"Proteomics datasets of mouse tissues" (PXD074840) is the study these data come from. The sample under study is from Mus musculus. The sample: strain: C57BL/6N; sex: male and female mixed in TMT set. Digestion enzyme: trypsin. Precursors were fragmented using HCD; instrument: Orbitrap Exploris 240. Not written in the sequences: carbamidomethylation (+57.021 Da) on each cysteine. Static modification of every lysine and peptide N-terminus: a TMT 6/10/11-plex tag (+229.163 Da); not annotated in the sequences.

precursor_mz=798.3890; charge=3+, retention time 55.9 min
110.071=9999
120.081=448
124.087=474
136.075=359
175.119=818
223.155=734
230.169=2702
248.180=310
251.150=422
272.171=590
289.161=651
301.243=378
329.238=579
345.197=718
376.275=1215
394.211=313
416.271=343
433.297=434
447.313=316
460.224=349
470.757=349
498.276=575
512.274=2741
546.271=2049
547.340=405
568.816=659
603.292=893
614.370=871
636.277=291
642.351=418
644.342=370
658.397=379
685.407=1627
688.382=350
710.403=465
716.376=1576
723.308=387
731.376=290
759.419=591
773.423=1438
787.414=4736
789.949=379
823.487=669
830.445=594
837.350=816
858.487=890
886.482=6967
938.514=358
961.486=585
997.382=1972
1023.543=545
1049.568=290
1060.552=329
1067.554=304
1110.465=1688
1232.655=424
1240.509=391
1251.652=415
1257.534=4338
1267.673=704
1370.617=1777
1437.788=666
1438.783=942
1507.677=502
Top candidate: SNN(+0.98)GLAVHIFLCNSSMENR
Confidence in the match: 90%
Also possible: SN(+0.98)NGLAVHIFLCNSSMENR (prob. 5%)
Modified residues: deamidation on N3
Chemical formula: C97[13C]4H162N29[15N]O33S2
Theoretical neutral mass: 2392.1467 Da
Error: -0.6 ppm
Share of listed intensity explained: 72%
Bond coverage: 14 of 18
Source protein: Homogentisate 1,2-dioxygenase (Hgd, O09173)
Location: 127-145
Precursor neutral mass: 2392.145 Da
Order not shown by the fragments: S1-N3, S15-E17
Identified fragments, assuming the first: y1 (175.119), y2 (289.161), y5 (636.277), y6 (723.308), y7 (837.350), y8 (997.382), y9 (1110.465), y10 (1257.534), y11 (1370.617), y12 (1507.677), b3 (546.271), b4 (603.292), b5 (716.376), b6 (787.414), b7 (886.482), b8 (1023.543), b8^2 (512.274), b9^2 (568.816), b10^2 (642.351), y10-17 (1240.509), a5 (688.382), a6 (759.419), a7 (858.487), int. HI-28 (223.155), int. HI (251.150), H immonium (110.071), F immonium (120.081), cleaved tag (230.169)